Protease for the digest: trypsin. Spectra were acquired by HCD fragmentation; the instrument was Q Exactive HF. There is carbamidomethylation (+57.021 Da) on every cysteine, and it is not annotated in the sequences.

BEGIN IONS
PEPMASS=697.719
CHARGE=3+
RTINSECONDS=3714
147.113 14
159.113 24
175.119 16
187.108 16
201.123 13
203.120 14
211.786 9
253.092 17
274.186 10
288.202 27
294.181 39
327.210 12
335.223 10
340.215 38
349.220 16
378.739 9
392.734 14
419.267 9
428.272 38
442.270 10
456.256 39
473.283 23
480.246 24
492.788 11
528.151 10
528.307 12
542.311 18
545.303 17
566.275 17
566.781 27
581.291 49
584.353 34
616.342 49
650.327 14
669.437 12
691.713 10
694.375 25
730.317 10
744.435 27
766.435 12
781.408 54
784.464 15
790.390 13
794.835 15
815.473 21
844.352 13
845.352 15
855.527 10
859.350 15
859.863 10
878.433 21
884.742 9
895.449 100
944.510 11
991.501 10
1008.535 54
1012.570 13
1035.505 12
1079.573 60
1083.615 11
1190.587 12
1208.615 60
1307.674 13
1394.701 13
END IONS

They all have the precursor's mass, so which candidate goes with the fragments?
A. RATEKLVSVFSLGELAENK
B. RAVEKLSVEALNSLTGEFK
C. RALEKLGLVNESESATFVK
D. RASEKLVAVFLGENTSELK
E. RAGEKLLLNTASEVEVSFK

Answer B: RAVEKLSVEALNSLTGEFK. Count of matched b and y ions: 2 for A, 22 for B, 2 for C, 4 for D and 4 for E.

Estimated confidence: 0.99
Fragment matches:
ion	m/z
y1	147.11
int SV-CO	159.11
int SV	187.11
int LS	201.12
y2	294.18
b3	327.21
b6-H2O²⁺	340.22
b6²⁺	349.22
b7²⁺	392.73
b8²⁺	442.27
b4	456.26
y4	480.25
b10²⁺	542.31
y5	581.29
b5	584.35
precursor-H2O³⁺	691.71
y6	694.38
y7	781.41
b7	784.46
y8-NH3	878.43
y8	895.45
y9-NH3	991.50
y9	1008.54
b9	1012.57
y10	1079.57
b10	1083.62
y11	1208.62
y12	1307.67
y13	1394.70